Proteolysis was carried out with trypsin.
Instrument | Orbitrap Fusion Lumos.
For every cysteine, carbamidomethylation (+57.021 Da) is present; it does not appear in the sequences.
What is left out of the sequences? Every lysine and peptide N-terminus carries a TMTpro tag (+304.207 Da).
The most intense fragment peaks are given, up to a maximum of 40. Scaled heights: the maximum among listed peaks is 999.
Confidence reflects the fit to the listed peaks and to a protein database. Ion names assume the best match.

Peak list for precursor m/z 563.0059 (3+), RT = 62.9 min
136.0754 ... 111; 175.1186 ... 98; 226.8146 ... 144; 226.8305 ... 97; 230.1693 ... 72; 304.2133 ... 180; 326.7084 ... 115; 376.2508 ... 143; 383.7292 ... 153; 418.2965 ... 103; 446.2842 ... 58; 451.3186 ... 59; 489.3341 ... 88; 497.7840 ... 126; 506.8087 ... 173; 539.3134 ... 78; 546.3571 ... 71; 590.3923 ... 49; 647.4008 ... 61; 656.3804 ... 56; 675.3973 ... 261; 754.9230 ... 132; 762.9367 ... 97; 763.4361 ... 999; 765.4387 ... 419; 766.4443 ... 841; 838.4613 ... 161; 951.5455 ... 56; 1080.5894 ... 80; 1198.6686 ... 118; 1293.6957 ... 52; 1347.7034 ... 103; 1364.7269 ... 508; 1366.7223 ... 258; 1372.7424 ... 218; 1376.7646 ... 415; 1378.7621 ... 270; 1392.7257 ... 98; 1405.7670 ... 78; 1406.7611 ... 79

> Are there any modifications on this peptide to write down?
None.

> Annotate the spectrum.
175.12 is y1, 304.21 is y2^2+, 506.81 is y5^2+, 1198.67 is y7, 656.38 is y8^2+, 376.25 is b1, 489.33 is b2, 546.36 is b3, 675.40 is b4, 838.46 is b5, 951.55 is b6, 1080.59 is b7, 590.39 is y2-NH3, 647.40 is a4, 136.08 is immonium Y

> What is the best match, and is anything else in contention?
ALGEYLEKR
Confidence in the match: secure, 99%

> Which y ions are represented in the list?
y1, y2, y5, y7 and y8.

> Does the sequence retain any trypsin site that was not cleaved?
Count: 1. Location: after K8.

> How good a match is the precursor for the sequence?
The m/z calculates to 563.0060, so the error is -0.2 ppm.